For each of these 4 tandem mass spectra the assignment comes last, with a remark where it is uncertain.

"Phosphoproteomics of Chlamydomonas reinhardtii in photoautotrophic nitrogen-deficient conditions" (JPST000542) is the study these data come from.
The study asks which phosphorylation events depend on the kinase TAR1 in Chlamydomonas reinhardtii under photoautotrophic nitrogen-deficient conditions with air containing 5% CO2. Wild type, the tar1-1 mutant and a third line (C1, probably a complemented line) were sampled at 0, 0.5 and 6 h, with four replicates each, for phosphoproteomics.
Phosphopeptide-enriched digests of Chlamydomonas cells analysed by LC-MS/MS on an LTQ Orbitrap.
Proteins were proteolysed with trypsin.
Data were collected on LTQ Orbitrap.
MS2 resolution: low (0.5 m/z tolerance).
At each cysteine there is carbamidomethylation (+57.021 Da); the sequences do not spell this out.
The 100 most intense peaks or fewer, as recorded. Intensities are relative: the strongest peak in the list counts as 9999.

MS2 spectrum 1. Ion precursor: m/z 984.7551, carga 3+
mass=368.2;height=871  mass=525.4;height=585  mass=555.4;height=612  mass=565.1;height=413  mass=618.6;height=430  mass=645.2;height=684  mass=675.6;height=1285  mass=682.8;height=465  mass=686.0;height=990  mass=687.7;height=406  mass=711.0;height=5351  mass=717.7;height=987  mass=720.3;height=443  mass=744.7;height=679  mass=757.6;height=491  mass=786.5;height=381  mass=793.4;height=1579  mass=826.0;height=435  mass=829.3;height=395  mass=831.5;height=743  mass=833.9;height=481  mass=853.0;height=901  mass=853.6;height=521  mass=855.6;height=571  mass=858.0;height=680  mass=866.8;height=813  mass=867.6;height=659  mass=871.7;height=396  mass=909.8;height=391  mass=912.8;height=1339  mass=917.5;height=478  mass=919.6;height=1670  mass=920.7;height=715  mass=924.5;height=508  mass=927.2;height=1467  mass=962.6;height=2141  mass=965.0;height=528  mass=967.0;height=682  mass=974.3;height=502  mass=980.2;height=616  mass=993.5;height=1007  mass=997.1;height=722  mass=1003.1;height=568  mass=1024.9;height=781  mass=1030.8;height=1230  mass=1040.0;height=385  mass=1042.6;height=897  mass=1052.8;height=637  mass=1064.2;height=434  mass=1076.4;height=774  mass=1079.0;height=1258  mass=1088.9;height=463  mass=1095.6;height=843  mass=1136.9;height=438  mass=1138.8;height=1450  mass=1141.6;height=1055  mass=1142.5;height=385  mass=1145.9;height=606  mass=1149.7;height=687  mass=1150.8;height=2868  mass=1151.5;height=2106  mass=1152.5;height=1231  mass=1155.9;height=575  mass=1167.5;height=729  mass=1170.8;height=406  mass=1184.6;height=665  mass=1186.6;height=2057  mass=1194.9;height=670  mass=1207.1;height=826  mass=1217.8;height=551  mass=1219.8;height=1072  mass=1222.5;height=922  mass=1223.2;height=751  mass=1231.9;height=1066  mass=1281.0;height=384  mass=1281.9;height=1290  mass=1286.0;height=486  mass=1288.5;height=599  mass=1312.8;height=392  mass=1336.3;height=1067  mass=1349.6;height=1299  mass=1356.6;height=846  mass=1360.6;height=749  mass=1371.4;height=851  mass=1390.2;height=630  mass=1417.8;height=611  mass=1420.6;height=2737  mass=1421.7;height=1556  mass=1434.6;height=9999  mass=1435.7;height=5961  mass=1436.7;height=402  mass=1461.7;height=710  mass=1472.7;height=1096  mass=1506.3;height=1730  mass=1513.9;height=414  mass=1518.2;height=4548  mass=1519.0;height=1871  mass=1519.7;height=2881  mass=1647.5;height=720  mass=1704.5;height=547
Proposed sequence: none found

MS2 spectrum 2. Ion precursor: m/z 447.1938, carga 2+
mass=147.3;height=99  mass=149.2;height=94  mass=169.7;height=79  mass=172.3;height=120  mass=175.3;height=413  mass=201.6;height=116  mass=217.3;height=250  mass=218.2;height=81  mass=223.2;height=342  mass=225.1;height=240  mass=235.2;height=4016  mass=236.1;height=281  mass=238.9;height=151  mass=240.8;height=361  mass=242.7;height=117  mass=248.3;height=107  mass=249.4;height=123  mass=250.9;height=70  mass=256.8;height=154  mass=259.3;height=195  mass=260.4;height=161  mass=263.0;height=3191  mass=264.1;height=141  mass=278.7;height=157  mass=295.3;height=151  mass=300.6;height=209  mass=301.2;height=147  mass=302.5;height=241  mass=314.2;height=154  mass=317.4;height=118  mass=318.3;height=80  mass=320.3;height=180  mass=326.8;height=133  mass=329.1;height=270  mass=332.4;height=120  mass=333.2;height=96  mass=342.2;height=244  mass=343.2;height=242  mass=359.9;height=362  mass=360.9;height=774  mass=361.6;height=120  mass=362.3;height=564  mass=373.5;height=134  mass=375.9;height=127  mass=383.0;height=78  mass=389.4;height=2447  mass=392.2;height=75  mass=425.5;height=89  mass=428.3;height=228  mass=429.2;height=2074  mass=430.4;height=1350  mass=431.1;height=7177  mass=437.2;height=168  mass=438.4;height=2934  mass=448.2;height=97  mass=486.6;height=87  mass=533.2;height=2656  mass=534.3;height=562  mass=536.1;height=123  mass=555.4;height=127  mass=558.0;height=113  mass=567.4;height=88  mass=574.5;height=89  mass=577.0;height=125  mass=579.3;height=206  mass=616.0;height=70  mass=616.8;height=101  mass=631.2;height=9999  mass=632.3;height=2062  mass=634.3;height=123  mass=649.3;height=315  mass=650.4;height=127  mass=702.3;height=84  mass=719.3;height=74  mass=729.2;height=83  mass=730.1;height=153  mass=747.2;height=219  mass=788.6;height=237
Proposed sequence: DFGS[Phospho]FLK
Match probability: 0.55
Fragment annotation:
a2	235.2
b2	263.0
precursor-18^2	438.4
y5-98	533.2
y5-98 13C	534.3
y5	631.2
y5 13C	632.3
b6-98	649.3
b6-98 13C	650.4
b6	747.2

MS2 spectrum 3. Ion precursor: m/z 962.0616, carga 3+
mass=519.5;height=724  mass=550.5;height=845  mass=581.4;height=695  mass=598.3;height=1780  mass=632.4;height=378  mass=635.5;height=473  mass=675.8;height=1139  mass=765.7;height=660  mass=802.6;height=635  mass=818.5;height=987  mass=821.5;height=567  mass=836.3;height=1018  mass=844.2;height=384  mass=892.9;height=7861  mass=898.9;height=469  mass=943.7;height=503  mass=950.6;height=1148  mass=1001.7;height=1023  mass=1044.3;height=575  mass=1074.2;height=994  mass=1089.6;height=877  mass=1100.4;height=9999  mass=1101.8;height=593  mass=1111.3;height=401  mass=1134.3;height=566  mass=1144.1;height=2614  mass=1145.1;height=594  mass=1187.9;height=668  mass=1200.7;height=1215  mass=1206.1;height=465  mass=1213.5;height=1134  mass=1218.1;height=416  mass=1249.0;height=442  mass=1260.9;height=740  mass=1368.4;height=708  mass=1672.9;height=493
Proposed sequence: no reliable match

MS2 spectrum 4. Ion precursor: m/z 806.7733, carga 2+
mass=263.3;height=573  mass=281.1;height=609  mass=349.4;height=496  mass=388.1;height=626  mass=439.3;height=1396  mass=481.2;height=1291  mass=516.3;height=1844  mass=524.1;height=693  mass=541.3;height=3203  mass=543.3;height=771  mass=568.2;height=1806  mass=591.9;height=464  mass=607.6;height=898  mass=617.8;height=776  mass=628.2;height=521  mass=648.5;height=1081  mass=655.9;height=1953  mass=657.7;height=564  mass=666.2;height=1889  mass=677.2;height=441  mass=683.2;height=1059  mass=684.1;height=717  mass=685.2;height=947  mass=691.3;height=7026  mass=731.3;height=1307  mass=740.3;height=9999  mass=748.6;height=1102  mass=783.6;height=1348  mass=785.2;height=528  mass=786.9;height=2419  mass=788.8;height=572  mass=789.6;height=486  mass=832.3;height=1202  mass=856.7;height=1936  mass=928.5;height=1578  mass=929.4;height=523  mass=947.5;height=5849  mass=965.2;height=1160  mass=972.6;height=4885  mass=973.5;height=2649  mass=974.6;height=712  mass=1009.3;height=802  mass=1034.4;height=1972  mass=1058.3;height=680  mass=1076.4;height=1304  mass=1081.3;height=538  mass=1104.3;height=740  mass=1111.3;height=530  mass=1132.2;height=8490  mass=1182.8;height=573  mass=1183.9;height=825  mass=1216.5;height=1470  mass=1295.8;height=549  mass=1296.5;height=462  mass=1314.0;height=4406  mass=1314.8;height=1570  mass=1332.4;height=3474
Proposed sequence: unknown